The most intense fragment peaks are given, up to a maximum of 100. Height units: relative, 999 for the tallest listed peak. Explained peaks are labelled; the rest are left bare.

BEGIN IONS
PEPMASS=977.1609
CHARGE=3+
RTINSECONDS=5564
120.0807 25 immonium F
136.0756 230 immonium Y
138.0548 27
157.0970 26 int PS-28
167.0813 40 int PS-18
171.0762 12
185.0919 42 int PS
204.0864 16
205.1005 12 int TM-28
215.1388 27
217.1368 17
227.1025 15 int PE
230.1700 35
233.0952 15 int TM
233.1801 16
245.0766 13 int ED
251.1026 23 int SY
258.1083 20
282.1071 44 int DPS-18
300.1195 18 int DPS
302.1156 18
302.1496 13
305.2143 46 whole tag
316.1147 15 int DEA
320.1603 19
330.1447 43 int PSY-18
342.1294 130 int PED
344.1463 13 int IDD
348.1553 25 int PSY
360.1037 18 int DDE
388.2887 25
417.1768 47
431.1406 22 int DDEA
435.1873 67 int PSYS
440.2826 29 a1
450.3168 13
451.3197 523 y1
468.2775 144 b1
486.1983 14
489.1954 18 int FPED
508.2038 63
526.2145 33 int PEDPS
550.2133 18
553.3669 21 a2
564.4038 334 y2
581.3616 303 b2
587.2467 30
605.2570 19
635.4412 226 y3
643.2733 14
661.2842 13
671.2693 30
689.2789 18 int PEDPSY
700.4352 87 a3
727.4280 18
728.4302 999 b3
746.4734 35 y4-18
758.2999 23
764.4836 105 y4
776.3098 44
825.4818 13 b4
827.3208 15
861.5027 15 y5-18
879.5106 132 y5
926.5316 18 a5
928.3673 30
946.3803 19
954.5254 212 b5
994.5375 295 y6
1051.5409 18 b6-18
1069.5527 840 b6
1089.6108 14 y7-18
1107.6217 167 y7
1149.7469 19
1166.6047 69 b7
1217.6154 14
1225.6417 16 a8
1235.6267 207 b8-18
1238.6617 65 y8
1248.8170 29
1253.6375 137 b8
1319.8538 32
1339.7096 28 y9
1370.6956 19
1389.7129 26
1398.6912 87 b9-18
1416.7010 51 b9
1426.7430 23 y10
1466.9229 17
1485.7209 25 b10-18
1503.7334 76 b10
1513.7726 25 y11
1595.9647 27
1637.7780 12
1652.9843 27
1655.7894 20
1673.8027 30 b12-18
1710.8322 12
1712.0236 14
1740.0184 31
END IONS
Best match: [TMTpro]-YLFPEDPSYSSTMIDDEALK[TMTpro] - 0.99
Mods: a TMTpro tag on the N-terminus and a TMTpro tag on K20 | Chemical formula: C120[13C]14H203N23[15N]4O43S | From protein: 5'-AMP-activated protein kinase catalytic subunit alpha-1 (Prkaa1, P54645) | Location: 286-305 | Species: Rattus norvegicus | Order not shown by the fragments: none

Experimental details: Sample organism: Rattus norvegicus. Protein digestion was performed with trypsin. Measured on Q Exactive HF.